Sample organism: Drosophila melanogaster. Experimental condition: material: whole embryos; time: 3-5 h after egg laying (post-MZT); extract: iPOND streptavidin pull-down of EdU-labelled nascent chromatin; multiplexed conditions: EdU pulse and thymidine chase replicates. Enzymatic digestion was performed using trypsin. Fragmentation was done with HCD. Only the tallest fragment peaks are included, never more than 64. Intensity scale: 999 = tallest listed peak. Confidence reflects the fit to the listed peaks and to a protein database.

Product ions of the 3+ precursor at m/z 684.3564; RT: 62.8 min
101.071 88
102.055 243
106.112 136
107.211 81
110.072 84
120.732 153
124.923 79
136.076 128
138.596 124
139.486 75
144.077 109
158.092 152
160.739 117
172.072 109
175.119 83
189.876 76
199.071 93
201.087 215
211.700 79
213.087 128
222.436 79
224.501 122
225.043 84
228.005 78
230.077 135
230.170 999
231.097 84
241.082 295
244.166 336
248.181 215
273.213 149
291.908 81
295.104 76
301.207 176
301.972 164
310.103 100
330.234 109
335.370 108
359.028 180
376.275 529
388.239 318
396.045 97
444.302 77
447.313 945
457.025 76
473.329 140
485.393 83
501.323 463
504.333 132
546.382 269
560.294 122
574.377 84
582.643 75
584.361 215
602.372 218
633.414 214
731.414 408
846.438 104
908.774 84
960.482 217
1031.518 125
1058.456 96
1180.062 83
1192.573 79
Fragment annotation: 376.275 y1 +K(+229.16), 447.313 y2 +A, 546.382 y3 +V, 633.414 y4 +S, 301.207 b1 +(+229.16)-A, 388.239 b2 +S, 501.323 b3 +I, 602.372 b4 +T, 731.414 b5 +E, 846.438 b6 +N(+0.98), 960.482 b8 +GG, 1031.518 b9 +A, 584.361 b4-H2O, 273.213 a1, 473.329 a3, 574.377 a4, 201.087 internal AE, 213.087 internal TE-H2O, 230.077 internal N(+0.98)GG, 231.097 internal TE, 102.055 immonium E, 230.170 tag ion
Best hit: (+229.16)-ASITEN(+0.98)GGAEEESVAK(+229.16)
Probability: 0.99
Monoisotopic mass: 2050.0472 Da
Intensity explained: 57%
Bonds covered: 12 of 15
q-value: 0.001
Organism: Drosophila melanogaster